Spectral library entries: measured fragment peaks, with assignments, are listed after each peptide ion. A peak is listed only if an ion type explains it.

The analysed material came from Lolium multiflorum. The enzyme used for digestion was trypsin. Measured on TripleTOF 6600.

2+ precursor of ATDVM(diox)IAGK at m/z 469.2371
```text
765.38/9999 y7
204.13/3161 y2
650.35/2136 y6
173.09/2051 b2
145.10/1880 a2
378.13/1068 int(DVM(diox))
551.29/1068 y5
433.71/726 y8^2
147.11/384 y1
155.09/384 b2-18
187.10/384 y2-17
270.11/384 b3-18
275.17/384 y3
288.12/384 b3
376.19/384 int(VM(diox)I)
388.25/384 y4
460.23/384 parent-18^2
491.22/384 int(DVM(diox)I)
866.43/384 y8
```
Probability correct: 90%